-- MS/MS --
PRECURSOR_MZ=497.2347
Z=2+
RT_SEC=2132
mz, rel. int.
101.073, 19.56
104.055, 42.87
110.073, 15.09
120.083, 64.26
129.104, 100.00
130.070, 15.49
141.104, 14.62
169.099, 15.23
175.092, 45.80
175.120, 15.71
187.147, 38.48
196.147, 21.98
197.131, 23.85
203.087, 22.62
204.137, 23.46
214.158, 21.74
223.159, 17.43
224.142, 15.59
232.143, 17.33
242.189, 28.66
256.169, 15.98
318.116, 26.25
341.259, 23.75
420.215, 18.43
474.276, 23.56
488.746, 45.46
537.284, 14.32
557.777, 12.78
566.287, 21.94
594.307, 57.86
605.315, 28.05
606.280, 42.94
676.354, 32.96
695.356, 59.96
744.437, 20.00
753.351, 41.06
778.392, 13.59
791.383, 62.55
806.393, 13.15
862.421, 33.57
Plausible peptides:
  MADAMIEGR (firm, 99%)
Modifications: none; Monoisotopic mass: 992.4419 Da; Explained intensity: 30%; Backbone bonds with an ion: 7 of 8; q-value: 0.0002; Neutral mass: 992.455 Da; Stretches of unproven order: I6-E7
Identified fragments: M immonium at 104.06 | a2+ at 175.09 | y1+ at 175.12 | b2+ at 203.09 | y2+ at 232.14 | b3+ at 318.12 | y4+ at 474.28 | y5+ at 605.32 | y6+ at 676.35 | y7+ at 791.38 | y8+ at 862.42
Likely interfering peptide: LKVPAGTQTGTNFR (3+, m/z 497.28): b2+ at 242.19 | b3+ at 341.26 | y4+ at 537.28 | y5+ at 594.31 | y6+ at 695.36

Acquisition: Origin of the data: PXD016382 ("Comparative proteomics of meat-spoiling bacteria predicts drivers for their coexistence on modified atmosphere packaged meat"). Sample details: material: bacterial cells; medium: meat simulation medium; time: exponential growth phase. The protease used was trypsin. The measurements used Q Exactive HF-X as the mass spectrometer and HCD for fragmentation.